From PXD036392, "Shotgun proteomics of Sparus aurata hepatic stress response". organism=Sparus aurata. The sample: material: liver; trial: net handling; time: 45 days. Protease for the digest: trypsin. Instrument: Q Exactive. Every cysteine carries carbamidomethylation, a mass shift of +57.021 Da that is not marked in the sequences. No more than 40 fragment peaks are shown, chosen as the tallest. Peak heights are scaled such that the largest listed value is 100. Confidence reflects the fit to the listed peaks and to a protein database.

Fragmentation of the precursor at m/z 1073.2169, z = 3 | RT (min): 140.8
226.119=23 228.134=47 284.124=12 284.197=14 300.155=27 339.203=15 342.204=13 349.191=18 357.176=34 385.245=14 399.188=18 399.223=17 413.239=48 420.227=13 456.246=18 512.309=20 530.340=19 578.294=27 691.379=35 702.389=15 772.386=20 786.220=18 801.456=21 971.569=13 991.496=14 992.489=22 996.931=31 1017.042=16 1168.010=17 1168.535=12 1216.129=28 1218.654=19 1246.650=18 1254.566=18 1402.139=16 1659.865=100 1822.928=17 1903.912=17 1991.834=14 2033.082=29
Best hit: NIEVTTEPTEAPLYPADELYGIVGDNLKR, 90%
Elemental formula: C143H225N35O49; Calculated monoisotopic mass: 3216.6190 Da; Mass error: +3.1 ppm; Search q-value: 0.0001
Fragment ions: b(2) (228.134) | int PAD (284.124) | int IEV (342.204) | b(3) (357.176) | int PTEA (399.188) | b(4) (456.246) | y(4) (530.340) | y(6) (702.389) | y(7) (801.456) | y(9) (971.569) | y(18)++ (1017.042) | b(11)-NH3 (1168.535) | y(22)++ (1216.129) | y(15) (1659.865) | y(16) (1822.928) | y(18) (2033.082)